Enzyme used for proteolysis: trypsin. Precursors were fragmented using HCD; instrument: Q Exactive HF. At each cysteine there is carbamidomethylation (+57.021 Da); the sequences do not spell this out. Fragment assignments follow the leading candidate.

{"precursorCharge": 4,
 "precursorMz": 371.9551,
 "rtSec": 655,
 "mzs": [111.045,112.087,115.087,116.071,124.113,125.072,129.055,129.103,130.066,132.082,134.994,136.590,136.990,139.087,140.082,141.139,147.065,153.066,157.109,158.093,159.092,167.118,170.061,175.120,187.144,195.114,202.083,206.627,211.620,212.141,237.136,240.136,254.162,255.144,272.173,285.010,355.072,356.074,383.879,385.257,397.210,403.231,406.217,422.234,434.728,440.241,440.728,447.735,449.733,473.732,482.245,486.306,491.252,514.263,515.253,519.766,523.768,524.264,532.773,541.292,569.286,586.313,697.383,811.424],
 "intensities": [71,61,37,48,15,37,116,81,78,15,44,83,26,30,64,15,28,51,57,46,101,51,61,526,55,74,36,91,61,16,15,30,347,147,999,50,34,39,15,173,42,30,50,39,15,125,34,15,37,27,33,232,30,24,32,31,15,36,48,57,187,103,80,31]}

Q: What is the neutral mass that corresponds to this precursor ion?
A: 1483.791 Da, obtained as 4 × (m/z − 1.00728).

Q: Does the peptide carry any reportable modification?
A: The answer is no.

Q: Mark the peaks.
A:
112.087,imm R-NH3
136.590,y(2) 2+
157.109,y(1)-H2O
158.093,y(1)-NH3
159.092,imm W
175.120,y(1)
202.083,internal-NS
211.620,b(3)-H2O 2+
237.136,b(2)-NH3
254.162,b(2)
255.144,y(2)-NH3
272.173,y(2)
385.257,y(3)
397.210,b(6)-H2O 2+
406.217,b(6) 2+
422.234,b(3)-H2O
440.241,b(3)
440.728,b(7)-H2O 2+
449.733,b(7) 2+
486.306,y(4)
491.252,b(8)-H2O 2+
541.292,a(4)
569.286,b(4)
697.383,b(5)
811.424,b(6)

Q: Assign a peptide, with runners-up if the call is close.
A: RPWEKNSTTLPR (0.99)

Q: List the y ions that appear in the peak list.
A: y1, y2, y3 and y4.